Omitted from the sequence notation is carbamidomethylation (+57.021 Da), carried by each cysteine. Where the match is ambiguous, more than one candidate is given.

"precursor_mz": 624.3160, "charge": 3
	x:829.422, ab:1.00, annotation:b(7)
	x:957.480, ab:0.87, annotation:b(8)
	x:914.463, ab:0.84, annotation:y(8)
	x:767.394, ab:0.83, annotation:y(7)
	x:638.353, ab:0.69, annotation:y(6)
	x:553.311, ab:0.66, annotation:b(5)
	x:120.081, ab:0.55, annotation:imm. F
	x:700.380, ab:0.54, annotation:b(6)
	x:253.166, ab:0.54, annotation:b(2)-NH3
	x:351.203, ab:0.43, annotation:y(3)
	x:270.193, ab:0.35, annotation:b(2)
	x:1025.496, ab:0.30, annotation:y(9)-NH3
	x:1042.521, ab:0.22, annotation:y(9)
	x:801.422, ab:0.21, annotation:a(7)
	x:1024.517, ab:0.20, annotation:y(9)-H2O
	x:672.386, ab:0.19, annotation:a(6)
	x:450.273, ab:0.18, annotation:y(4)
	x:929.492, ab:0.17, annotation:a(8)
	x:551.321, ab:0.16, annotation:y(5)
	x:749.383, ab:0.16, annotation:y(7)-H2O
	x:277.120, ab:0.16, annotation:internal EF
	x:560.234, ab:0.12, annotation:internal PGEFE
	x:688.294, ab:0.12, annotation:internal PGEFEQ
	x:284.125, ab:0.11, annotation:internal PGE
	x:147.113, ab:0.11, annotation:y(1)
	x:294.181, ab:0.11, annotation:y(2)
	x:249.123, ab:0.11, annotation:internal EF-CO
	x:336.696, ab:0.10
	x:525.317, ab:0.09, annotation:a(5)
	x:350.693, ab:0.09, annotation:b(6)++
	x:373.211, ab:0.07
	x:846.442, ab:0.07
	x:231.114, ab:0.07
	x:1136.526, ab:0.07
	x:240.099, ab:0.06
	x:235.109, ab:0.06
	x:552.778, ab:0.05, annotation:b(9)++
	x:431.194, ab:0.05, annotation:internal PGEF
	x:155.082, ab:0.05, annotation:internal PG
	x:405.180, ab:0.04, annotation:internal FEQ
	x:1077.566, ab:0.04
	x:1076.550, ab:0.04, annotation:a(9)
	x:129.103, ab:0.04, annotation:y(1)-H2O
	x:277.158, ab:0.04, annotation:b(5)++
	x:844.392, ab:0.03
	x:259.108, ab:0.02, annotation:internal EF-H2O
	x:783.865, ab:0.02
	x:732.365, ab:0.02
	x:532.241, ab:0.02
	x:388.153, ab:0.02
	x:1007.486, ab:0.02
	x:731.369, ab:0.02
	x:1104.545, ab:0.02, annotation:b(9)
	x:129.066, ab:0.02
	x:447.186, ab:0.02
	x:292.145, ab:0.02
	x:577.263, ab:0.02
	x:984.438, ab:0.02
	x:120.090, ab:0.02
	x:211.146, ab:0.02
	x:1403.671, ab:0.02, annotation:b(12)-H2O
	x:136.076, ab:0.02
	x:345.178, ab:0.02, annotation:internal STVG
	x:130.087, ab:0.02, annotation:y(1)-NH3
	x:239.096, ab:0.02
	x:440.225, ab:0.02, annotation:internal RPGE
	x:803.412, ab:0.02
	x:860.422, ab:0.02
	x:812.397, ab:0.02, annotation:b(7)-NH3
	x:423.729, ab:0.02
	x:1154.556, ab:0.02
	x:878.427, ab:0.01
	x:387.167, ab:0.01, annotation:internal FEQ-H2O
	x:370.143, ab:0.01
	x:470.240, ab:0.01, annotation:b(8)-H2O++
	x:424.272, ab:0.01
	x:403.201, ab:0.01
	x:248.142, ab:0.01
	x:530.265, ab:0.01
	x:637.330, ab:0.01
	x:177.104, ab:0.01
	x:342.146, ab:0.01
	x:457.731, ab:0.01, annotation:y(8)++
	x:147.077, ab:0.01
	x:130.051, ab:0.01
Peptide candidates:
1. LRPGEFEQFESTVGFK (prob. 0.99)
Modified residues: none
Calculated mass: 1869.9261 Da
Mass error: +0.0 ppm
Bond coverage: 12 of 15
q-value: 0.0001
Stretches of unproven order: L1-R2, P3-E5

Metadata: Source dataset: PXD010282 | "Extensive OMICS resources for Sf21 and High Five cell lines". Species in the dataset: Spodoptera frugiperda and Trichoplusia ni. Recorded for this sample: strain: High Five; material: cells; extract: tryptic peptides, high pH reversed-phase prefractionated; method: MaxQuant Andromeda peak list, HCD FTMS. Digestion protease: trypsin. Fragment m/z values are singly charged equivalents where a charge could be assigned, and as recorded otherwise.